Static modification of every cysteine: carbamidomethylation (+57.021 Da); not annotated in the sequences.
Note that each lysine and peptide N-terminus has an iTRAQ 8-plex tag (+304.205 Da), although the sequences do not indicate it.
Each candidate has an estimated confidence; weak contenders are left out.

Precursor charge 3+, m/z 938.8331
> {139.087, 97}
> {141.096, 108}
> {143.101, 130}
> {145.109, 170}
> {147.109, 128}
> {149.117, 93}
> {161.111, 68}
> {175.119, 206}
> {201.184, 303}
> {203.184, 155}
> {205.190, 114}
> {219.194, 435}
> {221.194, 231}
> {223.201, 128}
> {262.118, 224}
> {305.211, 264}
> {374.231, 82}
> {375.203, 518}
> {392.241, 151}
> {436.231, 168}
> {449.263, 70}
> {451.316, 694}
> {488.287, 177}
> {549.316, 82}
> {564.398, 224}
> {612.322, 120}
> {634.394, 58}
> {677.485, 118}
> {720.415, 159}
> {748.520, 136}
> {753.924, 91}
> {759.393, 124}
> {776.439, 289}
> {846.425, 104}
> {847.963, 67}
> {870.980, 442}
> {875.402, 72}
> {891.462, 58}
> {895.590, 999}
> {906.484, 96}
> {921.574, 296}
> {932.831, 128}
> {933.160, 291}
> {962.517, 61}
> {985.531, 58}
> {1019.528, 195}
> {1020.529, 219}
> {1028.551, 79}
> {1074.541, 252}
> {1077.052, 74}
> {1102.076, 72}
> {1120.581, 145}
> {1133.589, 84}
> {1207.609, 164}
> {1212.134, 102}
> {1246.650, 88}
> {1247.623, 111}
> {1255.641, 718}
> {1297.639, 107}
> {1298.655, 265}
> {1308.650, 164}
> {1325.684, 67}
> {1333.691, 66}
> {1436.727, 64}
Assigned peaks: y1 +R at 175.119, y3 +FN at 436.231, y4 +I at 549.316, y6 +NL at 776.439, y7 +D at 891.462, y8 +A at 962.517, y9 +G at 1019.528, y10 +T at 1120.581, y11 +S at 1207.609, y12 +T at 1308.650, y13++ +K at 870.980, y16++ +SLD at 1028.551, y17++ +F at 1102.076, y19++ +GY at 1212.134, b1 +S at 392.241, b2 +G at 449.263, b3 +Y at 612.322, b4 +F at 759.393, b5 +S at 846.425, b7 +LD at 1074.541, b8++ +K at 753.924, b10++ +TS at 847.963, b15++ at 1077.052, b16++ +L at 1133.589, p-H2O+++ at 932.831, p-NH3+++ at 933.160, int(IFN) at 375.203, int(NLIF) at 488.287, cleaved tag at 305.211, y9 iso1 at 1020.529
Candidates, best first:
#1 SGYFSLDKTSTGADNLIFNR (99%)
Precursor error: -1.2 ppm
Explained intensity: 42%
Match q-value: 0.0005
From protein: glutamine--tRNA ligase (PTTT1_LOCUS32853, A0A8J9X464)
Organism: Phaeodactylum tricornutum

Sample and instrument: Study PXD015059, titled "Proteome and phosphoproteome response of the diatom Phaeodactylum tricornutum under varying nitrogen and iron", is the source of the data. Derived from Phaeodactylum tricornutum. Recorded for this sample: material: cells. Enzyme: trypsin. The mass spectrometer was LTQ Orbitrap Velos.